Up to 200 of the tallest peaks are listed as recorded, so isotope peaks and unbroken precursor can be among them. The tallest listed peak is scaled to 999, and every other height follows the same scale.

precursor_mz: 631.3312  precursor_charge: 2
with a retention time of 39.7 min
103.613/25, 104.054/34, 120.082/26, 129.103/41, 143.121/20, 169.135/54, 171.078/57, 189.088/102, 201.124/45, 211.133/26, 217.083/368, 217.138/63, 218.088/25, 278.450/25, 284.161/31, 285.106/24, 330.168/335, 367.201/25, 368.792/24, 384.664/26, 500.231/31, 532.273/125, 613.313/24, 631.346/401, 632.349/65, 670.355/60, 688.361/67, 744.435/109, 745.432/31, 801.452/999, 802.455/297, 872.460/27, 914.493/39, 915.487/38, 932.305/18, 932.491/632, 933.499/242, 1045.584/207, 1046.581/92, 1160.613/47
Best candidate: TDLMGLVREDL
Confidence: very strong
Also possible: none close
Modified residues: none
Mass error: +7.5 ppm
Bond coverage: 6 of 10
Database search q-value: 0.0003
Protein: Adenylyl-sulfate reductase subunit alpha (aprA, A0A4P6HRV0)
Neutral mass: 1260.648 Da
Peaks accounted for: 801.452: y7; 932.491: y8; 217.083: b2; 330.168: b3; 802.455: y7 isotope; 933.499: y8 isotope; 1045.584: y9; 532.273: y4; 744.435: y6; 189.088: a2; 1046.581: y9 isotope; 1160.613: y10; 914.493: y8-H2O; 104.054: imm M; 745.432: y6 isotope; 218.088: b2 isotope; 613.313: b6-H2O

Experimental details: Experimental condition: material: cells; genotype: wild type; treatment: electron donor: ethanol; dose: 20 mM; medium: sulfate basal medium with cobalt and vitamin B12; time: mid-exponential phase. The digesting enzyme was trypsin. The mass spectrometer used was Orbitrap Exploris 480, with HCD as the fragmentation method.